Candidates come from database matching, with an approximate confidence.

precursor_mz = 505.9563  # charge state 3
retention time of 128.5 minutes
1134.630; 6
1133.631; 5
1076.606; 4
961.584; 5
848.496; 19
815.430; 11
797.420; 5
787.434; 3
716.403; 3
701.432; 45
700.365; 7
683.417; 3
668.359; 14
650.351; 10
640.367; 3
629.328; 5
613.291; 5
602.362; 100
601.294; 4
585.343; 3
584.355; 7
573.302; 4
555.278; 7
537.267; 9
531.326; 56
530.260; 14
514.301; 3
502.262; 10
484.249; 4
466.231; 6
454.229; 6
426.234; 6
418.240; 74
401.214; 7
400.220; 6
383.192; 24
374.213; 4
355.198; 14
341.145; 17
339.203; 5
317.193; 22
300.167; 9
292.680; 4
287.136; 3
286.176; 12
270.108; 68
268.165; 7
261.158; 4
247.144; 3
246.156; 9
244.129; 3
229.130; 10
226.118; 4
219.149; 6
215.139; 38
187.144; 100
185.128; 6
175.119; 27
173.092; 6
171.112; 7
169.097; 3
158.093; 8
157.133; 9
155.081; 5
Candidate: TIAPGDLFVALTAAR
Confidence: almost certain
Runners-up: none found
PTMs: none
Molecular formula: C69H114N18O20
Precursor error: +0.9 ppm
Cleavages seen: 13 of 14
Protein: UDP-N-acetylmuramoyl-tripeptide--D-alanyl-D-alanine ligase (murF, Q5LU75)
Protein's organism: Ruegeria pomeroyi
Observed mass: 1514.847 Da
Stretches of unproven order: T1-I2
Explained peaks: 155.08: int PG; 157.13: int IA-CO; 158.09: y1-NH3; 169.10: int AP; 171.11: int VA; 173.09: int TA; 175.12: y1; 185.13: int IA; 187.14: a2; 215.14: b2; 219.15: int FV-CO; 226.12: int APG; 229.13: y2-NH3; 244.13: int TAA; 246.16: y2; 247.14: int FV; 261.16: int LF; 268.17: b3-H2O; 270.11: int PGD; 286.18: b3; 292.68: y6-H2O^2; 300.17: y3-NH3; 317.19: y3; 339.20: int IAPG; 341.15: int APGD; 383.19: int PGDL; 401.21: y4-NH3; 418.24: y4; 514.30: y5-NH3; 530.26: int PGDLF; 531.33: y5; 537.27: b6-H2O; 555.28: b6; 584.36: y6-H2O; 602.36: y6; 629.33: int PGDLFV; 640.37: a7; 650.35: b7-H2O; 668.36: b7; 683.42: y7-H2O; 701.43: y7; 787.43: a8; 797.42: b8-H2O; 815.43: b8; 848.50: y8; 961.58: y9; 1076.61: y10; 1133.63: y11; 1134.63: y11 iso1

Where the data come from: Species in the dataset: Alteromonas macleodii and Ruegeria pomeroyi DSS-3. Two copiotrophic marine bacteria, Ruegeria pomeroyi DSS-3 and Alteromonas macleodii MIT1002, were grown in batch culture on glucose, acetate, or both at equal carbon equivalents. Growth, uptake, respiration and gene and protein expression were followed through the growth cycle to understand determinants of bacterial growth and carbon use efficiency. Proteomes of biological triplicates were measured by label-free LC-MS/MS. Sample conditions: strain: DSS-3; material: cells; medium: glucose + acetate. Proteins were digested with trypsin. The measurements were made on Orbitrap Fusion.